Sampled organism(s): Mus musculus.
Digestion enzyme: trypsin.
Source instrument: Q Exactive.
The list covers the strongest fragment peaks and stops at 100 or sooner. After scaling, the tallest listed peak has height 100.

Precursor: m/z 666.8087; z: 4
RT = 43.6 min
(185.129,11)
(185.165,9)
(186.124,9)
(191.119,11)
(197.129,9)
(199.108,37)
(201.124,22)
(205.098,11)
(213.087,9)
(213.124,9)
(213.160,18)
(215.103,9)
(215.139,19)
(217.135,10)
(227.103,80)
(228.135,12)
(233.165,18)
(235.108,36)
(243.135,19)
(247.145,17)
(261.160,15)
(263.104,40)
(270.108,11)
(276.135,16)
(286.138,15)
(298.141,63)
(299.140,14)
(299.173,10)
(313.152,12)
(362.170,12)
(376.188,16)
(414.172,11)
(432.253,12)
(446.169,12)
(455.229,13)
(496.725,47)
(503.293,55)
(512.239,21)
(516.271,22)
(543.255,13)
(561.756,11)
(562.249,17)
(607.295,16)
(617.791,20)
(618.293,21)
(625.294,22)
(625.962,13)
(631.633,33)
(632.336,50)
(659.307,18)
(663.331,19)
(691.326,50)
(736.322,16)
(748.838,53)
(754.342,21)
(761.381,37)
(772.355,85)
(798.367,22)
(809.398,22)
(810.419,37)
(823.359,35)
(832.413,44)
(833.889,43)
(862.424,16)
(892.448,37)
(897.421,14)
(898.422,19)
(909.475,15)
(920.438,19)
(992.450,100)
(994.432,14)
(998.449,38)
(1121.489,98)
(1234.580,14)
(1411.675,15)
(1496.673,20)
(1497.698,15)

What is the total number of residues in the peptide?
Residue count: 22.

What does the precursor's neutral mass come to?
The m/z less the proton mass (1.00728), all multiplied by 4, is 2663.206 Da.

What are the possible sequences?
- KYYSTEPEAVDFLEC[Carbamidomethyl]AEEAREK [99%]

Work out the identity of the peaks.
- 432.253: y3+
- 503.293: y4+
- 632.336: y5+
- 761.381: y6+
- 832.413: y7+
- 992.450: y8+
- 496.725: y8++
- 1121.489: y9+
- 1234.580: y10+
- 617.791: y10++
- 691.326: y11++
- 1496.673: y12+
- 748.838: y12++
- 798.367: y13++
- 833.889: y14++
- 898.422: y15++
- 631.633: y16+++
- 455.229: b3+
- 772.355: b6+
- 998.449: b8+
- 625.294: b5-H2O+
- 313.152: b5-H2O++
- 754.342: b6-H2O+
- 199.108: internal-EP-CO
- 215.103: internal-VD
- 215.139: internal-LE-CO
- 227.103: internal-EP
- 233.165: internal-FL-CO
- 235.108: internal-DF-CO
- 243.135: internal-LE
- 261.160: internal-FL
- 263.104: internal-DF
- 286.138: internal-AVD
- 298.141: internal-PEA
- 362.170: internal-VDF
- 376.188: internal-DFL
- 512.239: internal-PEAVD
- 659.307: internal-PEAVDF
- 618.293: y10++ 13C

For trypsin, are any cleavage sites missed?
The peptide has 2, after K1 and R20.

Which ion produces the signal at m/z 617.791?
The peak at m/z 617.791 comes from y10++, that is, the last 10 residues (LECAEEAREK), charge 2+.

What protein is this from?
Plasminogen activator inhibitor 2, macrophage (Serpinb2, P12388), residues 147 to 168.

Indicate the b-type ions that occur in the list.
b3, b6 and b8.